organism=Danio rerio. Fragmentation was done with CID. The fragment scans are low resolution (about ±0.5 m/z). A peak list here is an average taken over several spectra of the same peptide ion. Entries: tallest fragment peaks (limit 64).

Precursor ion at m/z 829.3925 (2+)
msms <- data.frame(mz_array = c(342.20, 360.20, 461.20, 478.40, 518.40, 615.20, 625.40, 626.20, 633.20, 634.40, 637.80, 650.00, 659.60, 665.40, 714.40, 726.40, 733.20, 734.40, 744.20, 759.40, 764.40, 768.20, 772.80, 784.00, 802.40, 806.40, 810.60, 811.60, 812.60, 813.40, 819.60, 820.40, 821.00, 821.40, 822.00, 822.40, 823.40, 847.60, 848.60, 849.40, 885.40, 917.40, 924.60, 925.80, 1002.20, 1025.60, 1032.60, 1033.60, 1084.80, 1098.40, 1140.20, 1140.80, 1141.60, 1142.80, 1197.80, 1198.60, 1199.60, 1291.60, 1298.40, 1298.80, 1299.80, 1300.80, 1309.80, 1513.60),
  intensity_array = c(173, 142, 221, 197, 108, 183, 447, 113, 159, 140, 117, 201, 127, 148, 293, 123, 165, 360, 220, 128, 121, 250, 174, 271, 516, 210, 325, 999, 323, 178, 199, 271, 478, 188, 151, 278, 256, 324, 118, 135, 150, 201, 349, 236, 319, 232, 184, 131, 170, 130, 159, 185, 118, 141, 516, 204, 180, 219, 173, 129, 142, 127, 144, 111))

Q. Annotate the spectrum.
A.
- 478.40: y4
- 625.40: y5
- 811.60: y7
- 924.60: y8
- 1025.60: y9
- 1140.80: y10
- 1197.80: y11
- 1298.80: y12
- 650.00: y12 2+
- 360.20: b3
- 461.20: b4
- 518.40: b5
- 633.20: b6
- 734.40: b7
- 847.60: b8
- 1309.80: b12
- 342.20: b3-H2O
- 615.20: b6-H2O
- 1291.60: b12-H2O
- 820.40: precursor-H2O 2+
- 812.60: y7 isotope
- 848.60: b8 isotope

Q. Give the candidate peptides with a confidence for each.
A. DPFTGDTISVFEAMK - 99%

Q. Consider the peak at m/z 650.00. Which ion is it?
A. Peak at m/z 650.00, assigned y12 2+: the last 12 residues (TGDTISVFEAMK), charge 2+.